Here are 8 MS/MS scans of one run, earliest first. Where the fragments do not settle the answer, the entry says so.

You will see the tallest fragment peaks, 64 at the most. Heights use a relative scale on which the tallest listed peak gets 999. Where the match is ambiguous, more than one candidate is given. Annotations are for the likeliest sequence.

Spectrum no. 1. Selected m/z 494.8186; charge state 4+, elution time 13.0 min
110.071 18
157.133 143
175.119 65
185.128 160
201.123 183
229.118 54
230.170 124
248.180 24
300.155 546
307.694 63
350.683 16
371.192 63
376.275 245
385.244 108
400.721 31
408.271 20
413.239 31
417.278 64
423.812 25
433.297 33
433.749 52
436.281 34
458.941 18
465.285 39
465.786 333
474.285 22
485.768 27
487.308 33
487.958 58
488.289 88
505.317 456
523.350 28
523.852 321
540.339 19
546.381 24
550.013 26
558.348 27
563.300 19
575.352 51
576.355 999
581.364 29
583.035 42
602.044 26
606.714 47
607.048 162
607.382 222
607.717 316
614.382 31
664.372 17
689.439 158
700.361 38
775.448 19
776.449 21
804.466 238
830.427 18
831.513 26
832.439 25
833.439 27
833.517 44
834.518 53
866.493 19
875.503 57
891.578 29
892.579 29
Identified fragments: 376.275 y1 +K(tmt); 423.812 y3²⁺ +LK(tmt); 523.852 y5²⁺ +AE; 581.364 y6²⁺ +N(deam); 550.013 y8³⁺ +K(tmt)E; 408.271 b3²⁺ +(tmt)-VK(tmt)E; 465.786 b4²⁺ +N(deam); 230.170 whole tag
Likeliest peptide: (tmt)-VK(tmt)EN(deam)AELK(tmt)K(tmt)
Confidence in the match: almost certain, 98%
Runners-up: n/a
Molecular formula: C78[13C]16H162N16[15N]4O24 | Explained intensity: 18% | Precursor neutral mass: 1975.245 Da | Residues the ladder does not order: K2-E3, A5-E6, L7-K8

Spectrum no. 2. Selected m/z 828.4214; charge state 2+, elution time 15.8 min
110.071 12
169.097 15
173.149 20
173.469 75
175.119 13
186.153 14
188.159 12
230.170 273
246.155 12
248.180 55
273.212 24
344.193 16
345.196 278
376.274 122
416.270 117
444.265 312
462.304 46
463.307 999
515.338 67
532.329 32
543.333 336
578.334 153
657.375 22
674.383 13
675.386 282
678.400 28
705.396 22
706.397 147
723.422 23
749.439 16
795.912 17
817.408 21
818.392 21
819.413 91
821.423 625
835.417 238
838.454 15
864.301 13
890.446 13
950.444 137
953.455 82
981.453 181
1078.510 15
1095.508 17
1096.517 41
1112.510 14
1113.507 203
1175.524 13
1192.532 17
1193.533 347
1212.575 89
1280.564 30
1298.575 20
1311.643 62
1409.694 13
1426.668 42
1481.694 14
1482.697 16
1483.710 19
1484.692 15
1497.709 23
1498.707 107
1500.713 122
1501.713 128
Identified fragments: 376.274 y1 +K(tmt); 463.307 y2 +S; 578.334 y3 +N(deam); 675.386 y4 +P; 835.417 y5 +C(cam); 950.444 y6 +D; 1113.507 y7 +Y; 1212.575 y8 +V; 1311.643 y9 +V; 345.196 b1 +(tmt)-D; 444.265 b2 +V; 543.333 b3 +V; 706.397 b4 +Y; 821.423 b5 +D; 981.453 b6 +C(cam); 1078.510 b7 +P; 1193.533 b8 +N(deam); 1280.564 b9 +S; 657.375 y4-H2O; 817.408 y5-H2O; 818.392 y5-NH3; 1175.524 b8-H2O; 416.270 a2; 515.338 a3; 678.400 a4; 953.455 a6; 819.413 precursor-H2O²⁺; 230.170 whole tag
Likeliest peptide: (tmt)-DVVYDC(cam)PN(deam)SK(tmt)
Confidence in the match: almost certain, 99%
Runners-up: n/a
Molecular formula: C66[13C]8H116N14[15N]2O24S | Explained intensity: 83% | Precursor neutral mass: 1654.828 Da | Residues the ladder does not order: none

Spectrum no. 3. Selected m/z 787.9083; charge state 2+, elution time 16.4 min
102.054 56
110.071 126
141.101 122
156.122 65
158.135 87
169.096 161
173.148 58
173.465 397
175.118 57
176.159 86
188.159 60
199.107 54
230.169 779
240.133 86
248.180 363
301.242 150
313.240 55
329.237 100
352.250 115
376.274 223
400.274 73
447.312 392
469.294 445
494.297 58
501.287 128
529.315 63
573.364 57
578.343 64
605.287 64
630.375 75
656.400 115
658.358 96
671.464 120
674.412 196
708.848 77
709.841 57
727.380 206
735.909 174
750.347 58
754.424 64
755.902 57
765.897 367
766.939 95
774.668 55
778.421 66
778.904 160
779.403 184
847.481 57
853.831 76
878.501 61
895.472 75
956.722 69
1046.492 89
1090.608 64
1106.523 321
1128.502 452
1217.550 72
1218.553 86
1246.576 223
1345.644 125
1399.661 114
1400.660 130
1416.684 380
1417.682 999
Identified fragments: 376.274 y1 +K(tmt); 447.312 y2 +A; 1046.492 y7; 1246.576 y9 +AE; 329.237 b1 +(tmt)-V; 400.274 b2 +A; 529.315 b3 +E; 658.358 b4 +E; 1128.502 b8; 301.242 a1; 778.904 precursor-H2O²⁺; 102.054 E immonium; 230.169 whole tag; 779.403 precursor-H2O²⁺ iso1
Likeliest peptide: (tmt)-VAEEMTTDAK(tmt), carrying a sodium ion in place of a proton (+21.982 Da) at an undetermined site
Confidence in the match: highly likely, 90%
Runners-up: n/a
Precursor neutral mass: 1573.802 Da

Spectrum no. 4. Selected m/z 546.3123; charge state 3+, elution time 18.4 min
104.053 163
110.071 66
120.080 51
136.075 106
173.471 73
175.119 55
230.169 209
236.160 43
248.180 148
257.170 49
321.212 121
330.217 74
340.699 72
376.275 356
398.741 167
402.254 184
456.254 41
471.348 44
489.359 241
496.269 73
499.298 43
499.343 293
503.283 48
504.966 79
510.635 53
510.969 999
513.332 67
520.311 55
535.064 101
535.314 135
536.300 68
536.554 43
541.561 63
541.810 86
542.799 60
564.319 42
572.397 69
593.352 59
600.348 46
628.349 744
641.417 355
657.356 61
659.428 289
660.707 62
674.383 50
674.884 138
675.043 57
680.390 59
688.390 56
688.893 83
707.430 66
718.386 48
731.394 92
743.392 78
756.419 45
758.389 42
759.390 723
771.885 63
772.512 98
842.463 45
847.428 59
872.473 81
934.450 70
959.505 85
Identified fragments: 175.119 y1 +R; 743.392 y6; 842.463 y7 +V; 496.269 b2 +(tmt)-EH; 680.390 b4 +LA; 340.699 b4²⁺; 520.311 b7²⁺ +IVF; 110.071 H immonium; 120.080 F immonium; 230.169 whole tag
Likeliest peptide: (tmt)-EHLAIVFGHNIR isolated at M+2
Confidence in the match: about even, 60%
Runners-up: n/a
Precursor neutral mass: 1635.915 Da (M+2 peak)

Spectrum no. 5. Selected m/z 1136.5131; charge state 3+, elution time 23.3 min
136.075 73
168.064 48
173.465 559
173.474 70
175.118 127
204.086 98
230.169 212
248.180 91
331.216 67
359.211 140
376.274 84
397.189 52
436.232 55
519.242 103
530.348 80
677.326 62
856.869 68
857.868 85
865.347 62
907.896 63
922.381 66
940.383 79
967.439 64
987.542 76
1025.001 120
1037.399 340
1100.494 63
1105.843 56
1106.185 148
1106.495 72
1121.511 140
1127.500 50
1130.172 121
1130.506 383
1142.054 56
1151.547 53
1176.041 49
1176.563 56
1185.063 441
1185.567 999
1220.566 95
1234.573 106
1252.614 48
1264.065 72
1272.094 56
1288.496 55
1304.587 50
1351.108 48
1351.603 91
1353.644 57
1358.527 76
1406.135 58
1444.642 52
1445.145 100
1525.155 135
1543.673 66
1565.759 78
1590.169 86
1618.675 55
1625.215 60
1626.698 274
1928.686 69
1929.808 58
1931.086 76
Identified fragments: 175.118 y1 +R; 436.232 y3 +NF; 967.439 y8; 1151.547 y10 +LA; 1252.614 y11 +T; 1353.644 y12 +T; 677.326 y12²⁺; 1185.063 y21²⁺; 1351.108 y24²⁺ +C(cam)GN(deam); 359.211 b1 +(tmt)-E; 519.242 b2 +C(cam); 865.347 b4 +WC(cam); 922.381 b5 +G; 1037.399 b6 +N(deam); 1358.527 b9 +SYA; 856.869 b12²⁺ +PTR; 1176.563 y21-NH3²⁺; 1304.587 b21-NH3²⁺; 331.216 a1; 1130.172 precursor-NH3³⁺; 136.075 Y immonium; 230.169 whole tag; 1130.506 precursor-NH3³⁺ iso1; 1185.567 y21²⁺ iso1; 1351.603 y24²⁺ iso1
Likeliest peptide: (tmt)-EC(cam)WC(cam)GN(deam)SYAPTREPNTTLASVANC(cam)NFR isolated at M+2
Confidence in the match: highly likely, 90%
Runners-up: n/a
Molecular formula: C140[13C]4H218N41[15N]O48S3 | Explained intensity: 51% | Precursor neutral mass: 3406.517 Da (M+2 peak) | Residues the ladder does not order: S7-A9, P10-R12, E13-N15, L18-A19, S20-C24, N25-F26

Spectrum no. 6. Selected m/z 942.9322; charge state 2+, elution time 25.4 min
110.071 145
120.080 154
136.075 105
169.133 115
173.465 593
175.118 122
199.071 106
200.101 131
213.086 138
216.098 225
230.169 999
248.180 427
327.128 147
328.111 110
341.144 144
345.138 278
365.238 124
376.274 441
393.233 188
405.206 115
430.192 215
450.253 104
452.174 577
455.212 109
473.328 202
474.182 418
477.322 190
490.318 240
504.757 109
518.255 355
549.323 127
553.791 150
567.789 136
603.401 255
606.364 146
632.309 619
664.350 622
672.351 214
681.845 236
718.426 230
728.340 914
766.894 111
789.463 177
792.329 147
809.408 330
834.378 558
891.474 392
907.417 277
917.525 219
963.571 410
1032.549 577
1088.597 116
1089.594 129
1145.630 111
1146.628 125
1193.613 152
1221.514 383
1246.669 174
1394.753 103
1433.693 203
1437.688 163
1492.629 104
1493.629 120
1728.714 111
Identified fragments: 452.174 y4; 1221.514 y11; 1492.629 y14 +GVD; 393.233 b1 +(tmt)-Y; 450.253 b2 +G; 549.323 b3 +V; 664.350 b4 +D; 891.474 b6 +IN; 1433.693 b11; 200.101 y2-H2O; 365.238 a1; 136.075 Y immonium; 230.169 whole tag; 1493.629 y14 iso1
Likeliest peptide: (tmt)-YGVDINPVC(cam)ADPDQA with a sodium ion in place of a proton (+21.982 Da); the site is not settled
Confidence in the match: about even, 40%
Runners-up: n/a
Precursor neutral mass: 1883.850 Da

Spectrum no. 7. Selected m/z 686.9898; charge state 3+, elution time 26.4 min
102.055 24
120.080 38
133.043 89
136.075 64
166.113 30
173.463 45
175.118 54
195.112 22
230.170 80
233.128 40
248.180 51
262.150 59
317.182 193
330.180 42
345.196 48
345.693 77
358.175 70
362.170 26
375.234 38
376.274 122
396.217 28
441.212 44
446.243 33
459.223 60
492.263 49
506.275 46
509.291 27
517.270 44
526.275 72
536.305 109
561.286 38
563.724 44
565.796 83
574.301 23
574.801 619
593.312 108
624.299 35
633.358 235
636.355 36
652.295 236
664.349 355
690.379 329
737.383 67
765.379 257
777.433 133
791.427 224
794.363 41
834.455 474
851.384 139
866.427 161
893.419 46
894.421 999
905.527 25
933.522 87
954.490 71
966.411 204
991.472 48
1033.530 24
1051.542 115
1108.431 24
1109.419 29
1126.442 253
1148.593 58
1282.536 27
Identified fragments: 175.118 y1 +R; 262.150 y2 +S; 375.234 y3 +L; 506.275 y4 +M; 794.363 y6 +C(cam)Q; 851.384 y7 +G; 966.411 y8 +N(deam); 1126.442 y9 +C(cam); 563.724 y9²⁺; 1282.536 y11 +GV; 345.196 b1 +(tmt)-D; 446.243 b2 +T; 593.312 b3 +F; 664.349 b4 +A; 777.433 b5 +L; 834.455 b6 +G; 933.522 b7 +V; 1108.431 y9-H2O; 1109.419 y9-NH3; 636.355 a4; 905.527 a7; 120.080 F immonium; 133.043 C(cam) immonium; 230.170 whole tag
Likeliest peptide: (tmt)-DTFALGVC(cam)N(deam)GC(cam)QMLSR
Confidence in the match: almost certain, 99%
Runners-up: n/a
Molecular formula: C82[13C]4H140N23[15N]O28S3 | Explained intensity: 33% | Precursor neutral mass: 2057.948 Da | Residues the ladder does not order: C11-Q12

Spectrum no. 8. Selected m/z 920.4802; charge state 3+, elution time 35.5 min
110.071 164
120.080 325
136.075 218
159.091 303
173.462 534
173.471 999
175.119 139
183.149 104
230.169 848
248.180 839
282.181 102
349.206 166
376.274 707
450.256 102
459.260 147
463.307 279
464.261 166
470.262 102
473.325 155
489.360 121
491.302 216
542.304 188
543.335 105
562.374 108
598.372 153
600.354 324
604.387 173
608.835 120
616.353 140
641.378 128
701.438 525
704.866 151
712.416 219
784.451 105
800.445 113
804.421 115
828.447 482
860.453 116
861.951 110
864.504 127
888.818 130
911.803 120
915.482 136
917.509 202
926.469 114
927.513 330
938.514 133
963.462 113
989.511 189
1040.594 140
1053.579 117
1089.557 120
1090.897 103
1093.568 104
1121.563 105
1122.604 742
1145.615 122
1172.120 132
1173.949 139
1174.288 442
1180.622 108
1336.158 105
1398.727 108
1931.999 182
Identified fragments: 175.119 y1 +R; 542.304 y5; 938.514 y8 +PWL; 1122.604 y10 +PS; 616.353 b4; 804.421 b6 +ST; 917.509 b7 +L; 1145.615 b9 +ID; 159.091 W immonium; 230.169 whole tag
Likeliest peptide: (tmt)-ESGISTLIDAMM(ox)AAPSPWLPQAAR isolated at M+1
Confidence in the match: about even, 45%
Runners-up: (tmt)-ESGISTLIDAM(ox)MAAPSPWLPQAAR isolated at M+1, less likely, 35%
The site of the modification is ambiguous.
Precursor neutral mass: 2758.419 Da (M+1 peak)

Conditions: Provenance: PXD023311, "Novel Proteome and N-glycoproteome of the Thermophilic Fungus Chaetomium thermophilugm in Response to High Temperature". The sample derives from Thermochaetoides thermophila. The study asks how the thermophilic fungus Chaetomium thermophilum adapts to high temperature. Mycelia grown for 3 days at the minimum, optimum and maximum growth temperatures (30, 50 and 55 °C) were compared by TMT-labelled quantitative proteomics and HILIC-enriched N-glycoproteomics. Conditions of this sample: strain: CGMCC 3.17990; material: mycelium; medium: CCM medium; time: 3 days growth; temperature: 30, 50 and 55 °C mixed in one TMT set; fraction: 3. Digestion protease: trypsin. Recorded with HCD fragmentation (instrument: Q Exactive Plus).